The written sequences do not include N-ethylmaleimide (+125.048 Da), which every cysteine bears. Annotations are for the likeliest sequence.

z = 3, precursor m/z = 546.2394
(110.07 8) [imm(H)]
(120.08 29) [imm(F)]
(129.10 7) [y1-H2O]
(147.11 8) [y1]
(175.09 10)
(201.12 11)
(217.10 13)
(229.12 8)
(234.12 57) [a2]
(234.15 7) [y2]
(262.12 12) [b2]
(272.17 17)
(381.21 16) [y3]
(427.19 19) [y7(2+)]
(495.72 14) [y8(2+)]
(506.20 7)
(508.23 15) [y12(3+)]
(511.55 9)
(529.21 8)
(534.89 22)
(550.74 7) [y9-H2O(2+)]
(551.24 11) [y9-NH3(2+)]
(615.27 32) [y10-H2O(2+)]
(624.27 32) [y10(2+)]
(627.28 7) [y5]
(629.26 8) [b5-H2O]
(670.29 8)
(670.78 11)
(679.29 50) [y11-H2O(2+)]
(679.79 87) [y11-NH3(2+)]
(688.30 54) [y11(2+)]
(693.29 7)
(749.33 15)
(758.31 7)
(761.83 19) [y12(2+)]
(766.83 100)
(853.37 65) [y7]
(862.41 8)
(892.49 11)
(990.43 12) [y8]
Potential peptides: {"NFQEQHPEMDFSK": "confident"}
Mods: none
Theoretical neutral mass: 1635.6988 Da
Backbone bonds with an ion: 9 of 12
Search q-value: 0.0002
Measured neutral mass: 1635.696 Da
Order not shown by the fragments: E4-Q5, P7-E8, M9-D10

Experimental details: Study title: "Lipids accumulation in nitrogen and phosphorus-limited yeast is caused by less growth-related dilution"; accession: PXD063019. Organisms in this study: Yarrowia lipolytica and Rhodotorula toruloides. The sample: strain: IFO0880; material: cells; method: label-free data-dependent acquisition, Orbitrap Fusion Lumos. Proteins were cut into peptides with trypsin. Ion dissociation was performed by HCD.